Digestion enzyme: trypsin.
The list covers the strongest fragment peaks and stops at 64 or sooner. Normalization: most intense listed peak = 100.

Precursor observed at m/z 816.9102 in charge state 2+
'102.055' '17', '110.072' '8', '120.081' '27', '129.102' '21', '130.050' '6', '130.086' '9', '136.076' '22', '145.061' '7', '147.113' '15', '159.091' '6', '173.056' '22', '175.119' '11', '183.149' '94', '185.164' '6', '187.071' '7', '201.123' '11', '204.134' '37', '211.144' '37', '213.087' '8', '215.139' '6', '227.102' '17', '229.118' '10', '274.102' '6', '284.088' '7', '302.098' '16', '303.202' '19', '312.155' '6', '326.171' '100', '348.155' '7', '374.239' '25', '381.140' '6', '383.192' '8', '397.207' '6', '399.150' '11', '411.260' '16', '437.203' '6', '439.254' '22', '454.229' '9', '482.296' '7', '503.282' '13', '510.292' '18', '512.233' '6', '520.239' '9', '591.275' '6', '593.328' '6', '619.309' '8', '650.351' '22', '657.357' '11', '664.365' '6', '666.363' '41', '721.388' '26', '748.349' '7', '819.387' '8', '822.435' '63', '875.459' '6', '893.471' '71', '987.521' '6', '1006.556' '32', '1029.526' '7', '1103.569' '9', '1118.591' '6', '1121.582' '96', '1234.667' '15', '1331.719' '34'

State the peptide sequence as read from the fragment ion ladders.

Precursor: m/z 816.9102; charge: 2+; neutral mass: 1631.806 Da.

y ladder, starting at 19.018 for water plus a proton, read from the C-terminus:
y1 147.113: +128.095 = K
y2 204.134: +57.021 = G
y3 303.202: +99.068 = V
y4 374.239: +71.037 = A
y5 503.282: +129.043 = E
y6 650.351: +147.069 = F
y7 721.388: +71.037 = A
y8 822.435: +101.047 = T
y9 893.471: +71.036 = A
y10 1006.556: +113.085 = L/I
y11 1121.582: +115.026 = D
y12 1234.667: +113.085 = L/I
y13 1331.719: +97.052 = P
Spacing between the final y ion and MH+: 301.09 = maybe D + W; order not shown

b ions, from the N-terminus, starting at a proton (1.007):
b2 173.056: +172.049 = maybe D + G; order not shown
b3 302.098: +129.042 = E
b4 399.150: +97.052 = P
b5 512.233: +113.083 = L/I

Partial sequence: {172.049}EPLDLATAFEAVGK. L stands for leucine or isoleucine, which have the same mass.

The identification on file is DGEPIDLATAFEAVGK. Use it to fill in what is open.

Gap 172.049 -> DG (172.048)
Calculated mass 1631.804 Da; observed 1631.806 Da.

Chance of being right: 99%
Explained peaks: Imm-E (102.055), Imm-F (120.081), y1-H2O (129.102), y1-NH3 (130.086), a2 (145.061), y1 (147.113), b2 (173.056), int PI-CO (183.149), int GE (187.071), int ID-CO (201.123), y2 (204.134), int PI (211.144), int EP (227.102), int ID (229.118), a3 (274.102), b3-H2O (284.088), b3 (302.098), y3 (303.202), int PID (326.171), int AFE (348.155), y4 (374.239), b4-H2O (381.140), int GEPI (397.207), b4 (399.150), int PIDL (439.254), y5 (503.282), int PIDLA (510.292), b5 (512.233), y6 (650.351), y13-H2O 2+ (657.357), y13 2+ (666.363), y7 (721.388), y8 (822.435), y9-H2O (875.459), y9 (893.471), y10 (1006.556), y11-H2O (1103.569), y11 (1121.582), y12 (1234.667), y13 (1331.719)